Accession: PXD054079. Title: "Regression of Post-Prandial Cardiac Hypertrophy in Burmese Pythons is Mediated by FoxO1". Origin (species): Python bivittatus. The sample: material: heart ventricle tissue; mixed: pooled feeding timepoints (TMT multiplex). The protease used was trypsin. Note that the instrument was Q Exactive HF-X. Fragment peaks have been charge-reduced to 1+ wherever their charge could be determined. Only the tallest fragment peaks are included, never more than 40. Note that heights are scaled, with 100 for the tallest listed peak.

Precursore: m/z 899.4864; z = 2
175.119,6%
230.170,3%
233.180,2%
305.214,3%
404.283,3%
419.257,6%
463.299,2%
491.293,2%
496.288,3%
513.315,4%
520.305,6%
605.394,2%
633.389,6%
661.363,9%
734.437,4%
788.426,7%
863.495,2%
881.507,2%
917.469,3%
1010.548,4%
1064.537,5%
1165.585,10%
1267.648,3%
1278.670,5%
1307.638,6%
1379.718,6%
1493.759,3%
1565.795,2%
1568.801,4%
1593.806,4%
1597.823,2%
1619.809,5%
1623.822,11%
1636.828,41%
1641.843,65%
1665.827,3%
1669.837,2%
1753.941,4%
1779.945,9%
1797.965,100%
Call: [+304.2071]-NTITFETSSPLGAR (confident, 99%)
Formula: C72[13C]7H129N19[15N]2O26; Calculated mass: 1796.9593 Da; Protein match: Apolipoprotein B-100 (APOB, A0A9F3QUS3); Species: Python bivittatus; Precursor neutral mass: 1796.958 Da; Stretches of unproven order: T7-S9, P10-A13
Peak labels: 1797.965 parent, 1165.585 y11, 788.426 y8, 175.119 y1, 1379.718 y13, 419.257 b1, 520.305 b2, 633.389 b3, 1278.670 y12, 1064.537 y10, 734.437 b4, 513.315 y5, 1010.548 b6, 305.214 cleaved tag, 496.288 y5-NH3, 917.469 y9, 1267.648 b9-H2O, 863.495 b5-H2O, 605.394 a3, 881.507 b5